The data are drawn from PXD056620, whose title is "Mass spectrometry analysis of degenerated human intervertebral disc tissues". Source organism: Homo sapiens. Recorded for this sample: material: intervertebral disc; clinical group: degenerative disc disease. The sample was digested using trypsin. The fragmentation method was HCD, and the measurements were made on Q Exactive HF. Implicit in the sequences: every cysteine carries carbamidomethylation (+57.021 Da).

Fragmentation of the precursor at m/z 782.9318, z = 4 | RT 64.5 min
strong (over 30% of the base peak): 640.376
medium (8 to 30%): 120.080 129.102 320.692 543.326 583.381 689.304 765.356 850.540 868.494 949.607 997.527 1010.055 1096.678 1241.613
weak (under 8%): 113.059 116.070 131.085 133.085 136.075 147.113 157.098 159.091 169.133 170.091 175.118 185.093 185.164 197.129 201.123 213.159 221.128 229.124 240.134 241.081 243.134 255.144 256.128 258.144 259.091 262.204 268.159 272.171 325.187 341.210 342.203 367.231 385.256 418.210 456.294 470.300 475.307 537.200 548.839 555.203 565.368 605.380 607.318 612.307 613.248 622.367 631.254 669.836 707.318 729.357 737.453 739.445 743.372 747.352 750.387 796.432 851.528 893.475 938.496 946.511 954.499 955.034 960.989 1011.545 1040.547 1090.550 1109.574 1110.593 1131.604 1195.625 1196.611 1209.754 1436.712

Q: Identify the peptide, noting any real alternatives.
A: VLEKLPGLVFLYM[+15.9949]EKNQLEEVPSALPR, 99%

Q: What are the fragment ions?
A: y6 640.376, y6++ 320.692, immonium F 120.080, b9 949.607, y5 543.326, b5 583.381, b8 850.540, b17++ 1010.055, y9 997.527, y8 868.494, b10 1096.678, y7 739.445, immonium Y 136.075, b7 737.453, y2-NH3 255.144, y2 272.171, b2 213.159, b9++ 475.307, b4 470.300, a2 185.164, y4 456.294, b5-H2O 565.368, int(EE) 259.091, b10++ 548.839, int(EK-H2O) 240.134, int(VP-CO) 169.133, b11++ 605.380, int(VP) 197.129, b20++ 1195.625, int(EK) 258.144, y18++ 1090.550, y1 175.118, y6-H2O 622.367, b11 1209.754, y20++ 1196.611, y3 385.256, int(PS-CO) 157.098, b3 342.203, int(PSA) 256.128, int(EE-H2O) 241.081, y14-H2O++ 796.432, int(PS) 185.093, int(PGLV) 367.231, int(LE) 243.134

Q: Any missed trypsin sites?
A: 2, C-terminal to K4 and K15.

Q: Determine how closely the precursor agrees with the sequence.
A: Expected m/z 782.9321; deviation -0.3 ppm.